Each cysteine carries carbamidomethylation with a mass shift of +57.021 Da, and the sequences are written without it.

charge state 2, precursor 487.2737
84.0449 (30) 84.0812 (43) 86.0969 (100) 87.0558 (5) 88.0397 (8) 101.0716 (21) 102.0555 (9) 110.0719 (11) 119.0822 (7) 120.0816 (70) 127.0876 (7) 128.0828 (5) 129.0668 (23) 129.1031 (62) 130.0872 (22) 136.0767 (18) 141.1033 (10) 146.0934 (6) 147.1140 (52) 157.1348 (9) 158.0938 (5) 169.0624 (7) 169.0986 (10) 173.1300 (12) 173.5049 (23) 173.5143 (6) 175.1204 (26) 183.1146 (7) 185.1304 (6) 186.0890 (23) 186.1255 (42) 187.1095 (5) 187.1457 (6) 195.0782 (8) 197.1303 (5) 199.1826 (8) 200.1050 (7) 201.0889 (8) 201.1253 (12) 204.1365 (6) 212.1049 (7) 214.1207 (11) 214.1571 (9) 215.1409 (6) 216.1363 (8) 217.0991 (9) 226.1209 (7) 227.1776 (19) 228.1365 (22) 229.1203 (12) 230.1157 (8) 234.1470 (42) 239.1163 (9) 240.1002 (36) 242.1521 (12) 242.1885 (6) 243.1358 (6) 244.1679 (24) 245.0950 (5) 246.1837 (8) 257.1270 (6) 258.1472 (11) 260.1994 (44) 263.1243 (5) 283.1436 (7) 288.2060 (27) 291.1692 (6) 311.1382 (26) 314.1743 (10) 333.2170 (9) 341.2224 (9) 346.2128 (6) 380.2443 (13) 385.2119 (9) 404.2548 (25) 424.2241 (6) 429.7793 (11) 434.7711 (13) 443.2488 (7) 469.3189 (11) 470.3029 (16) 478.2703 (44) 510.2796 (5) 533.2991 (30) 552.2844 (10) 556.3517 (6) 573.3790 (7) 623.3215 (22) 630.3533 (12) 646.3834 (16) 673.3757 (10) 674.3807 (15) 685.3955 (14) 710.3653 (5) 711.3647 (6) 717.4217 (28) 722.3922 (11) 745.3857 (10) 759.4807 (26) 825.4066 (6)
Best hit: QQALEAVSK
Est. probability: 99%
Alternatives: none in contention
PTMs: none; Elemental formula: C41H72N12O15; Precursor error: +9.1 ppm; Backbone bonds with an ion: 7 of 8; Precursor neutral mass: 972.533 Da; Residues the ladder does not order: none
Fragment annotation:
84.0449: E-H2O immonium
84.0812: K-NH3 immonium
86.0969: L/I immonium
101.0716: a1
102.0555: E immonium
129.1031: y1-H2O
130.0872: y1-NH3
147.1140: y1
216.1363: y2-H2O
234.1470: y2
239.1163: b2-H2O
240.1002: b2-NH3
257.1270: b2
258.1472: y5-H2O++
311.1382: b3-NH3
314.1743: internal-ALE
333.2170: y3
385.2119: internal-ALEA
404.2548: y4
424.2241: b4-NH3
478.2703: prec-H2O++
533.2991: y5
552.2844: b5-H2O
623.3215: b6-H2O
646.3834: y6
717.4217: y7
722.3922: b7-H2O

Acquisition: The sample was obtained from Saccharomyces cerevisiae. Sample details: method: nano C18 LC, Orbitrap Fusion DDA, label-free. Protease: trypsin. Which fragmentation method? HCD.